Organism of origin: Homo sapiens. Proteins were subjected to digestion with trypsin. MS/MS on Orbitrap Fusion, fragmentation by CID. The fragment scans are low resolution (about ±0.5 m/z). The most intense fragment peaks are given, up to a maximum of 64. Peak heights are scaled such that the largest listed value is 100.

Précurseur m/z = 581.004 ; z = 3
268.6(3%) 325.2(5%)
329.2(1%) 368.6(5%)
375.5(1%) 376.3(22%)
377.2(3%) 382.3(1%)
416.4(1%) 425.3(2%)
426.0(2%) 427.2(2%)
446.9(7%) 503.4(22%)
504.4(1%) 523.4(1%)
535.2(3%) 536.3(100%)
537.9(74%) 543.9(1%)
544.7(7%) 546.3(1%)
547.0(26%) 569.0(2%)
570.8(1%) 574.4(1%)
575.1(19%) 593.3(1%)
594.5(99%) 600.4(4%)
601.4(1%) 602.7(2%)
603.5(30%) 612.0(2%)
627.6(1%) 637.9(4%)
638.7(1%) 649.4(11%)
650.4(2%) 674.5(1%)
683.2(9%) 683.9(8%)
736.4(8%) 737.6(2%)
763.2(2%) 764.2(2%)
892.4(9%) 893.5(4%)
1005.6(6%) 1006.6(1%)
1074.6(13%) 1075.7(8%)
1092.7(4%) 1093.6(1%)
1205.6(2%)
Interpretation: (tmt)-VTGIYELSLC(cam)K(tmt) (confidence 0.99)
Elemental formula: C73[13C]8H135N15[15N]2O22S; Explained intensity: 91%; Cleavages seen: 6 of 10; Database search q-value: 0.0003; Species: Homo sapiens; Precursor neutral mass: 1739.990 Da
Matched peaks:
268.6  y2^2
325.2  y3^2
368.6  y4^2
376.3  y1
377.2  y1 iso1
425.3  y5^2
446.9  b6^2
503.4  b7^2
536.3  y2
537.9  b8-H2O^2
547.0  b8^2
575.1  precursor-H2O^3
594.5  b9-H2O^2
600.4  b4
601.4  b4 iso1
603.5  b9^2
649.4  y3
650.4  y3 iso1
683.2  b10^2
736.4  y4
737.6  y4 iso1
892.4  b6
893.5  b6 iso1
1005.6  b7
1006.6  b7 iso1
1074.6  b8-H2O
1075.7  b8-H2O iso1
1092.7  b8
1093.6  b8 iso1